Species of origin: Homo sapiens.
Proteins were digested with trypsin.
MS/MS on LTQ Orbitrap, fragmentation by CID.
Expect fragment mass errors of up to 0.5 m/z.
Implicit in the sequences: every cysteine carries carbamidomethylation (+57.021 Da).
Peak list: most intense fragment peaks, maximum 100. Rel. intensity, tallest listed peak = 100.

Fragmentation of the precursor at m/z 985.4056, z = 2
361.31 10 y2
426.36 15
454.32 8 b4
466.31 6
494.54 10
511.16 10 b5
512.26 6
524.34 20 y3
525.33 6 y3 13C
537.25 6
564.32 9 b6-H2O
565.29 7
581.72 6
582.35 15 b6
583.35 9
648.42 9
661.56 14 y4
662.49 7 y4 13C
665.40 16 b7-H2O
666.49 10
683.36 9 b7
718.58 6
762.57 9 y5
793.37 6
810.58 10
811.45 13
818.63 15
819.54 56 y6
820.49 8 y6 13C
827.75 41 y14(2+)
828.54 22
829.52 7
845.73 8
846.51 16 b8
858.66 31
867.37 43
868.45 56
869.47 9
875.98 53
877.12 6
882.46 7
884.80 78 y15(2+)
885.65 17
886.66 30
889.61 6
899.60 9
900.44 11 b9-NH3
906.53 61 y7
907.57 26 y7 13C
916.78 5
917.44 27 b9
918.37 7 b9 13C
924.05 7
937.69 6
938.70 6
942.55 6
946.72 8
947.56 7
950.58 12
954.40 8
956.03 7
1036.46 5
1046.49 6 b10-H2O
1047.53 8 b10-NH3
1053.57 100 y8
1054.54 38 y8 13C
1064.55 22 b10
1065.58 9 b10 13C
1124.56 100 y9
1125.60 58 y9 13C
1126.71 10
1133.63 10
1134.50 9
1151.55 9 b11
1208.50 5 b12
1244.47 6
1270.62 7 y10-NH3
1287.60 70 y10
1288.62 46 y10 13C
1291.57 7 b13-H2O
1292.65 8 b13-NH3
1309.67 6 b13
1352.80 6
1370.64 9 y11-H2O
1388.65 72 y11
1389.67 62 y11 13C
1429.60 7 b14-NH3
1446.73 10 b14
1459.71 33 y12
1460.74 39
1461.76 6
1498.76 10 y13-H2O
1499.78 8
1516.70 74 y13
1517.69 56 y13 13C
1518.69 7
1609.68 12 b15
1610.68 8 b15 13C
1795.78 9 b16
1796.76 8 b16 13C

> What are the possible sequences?
SDNHGATYAFSGTHYWR (confident, 99%)

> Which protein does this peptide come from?
Hemopexin (HPX, P02790), residues 268 to 284.

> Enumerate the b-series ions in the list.
b4, b5, b6, b7, b8, b9, b10, b11, b12, b13, b14, b15 and b16.

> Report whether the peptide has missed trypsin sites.
No missed sites.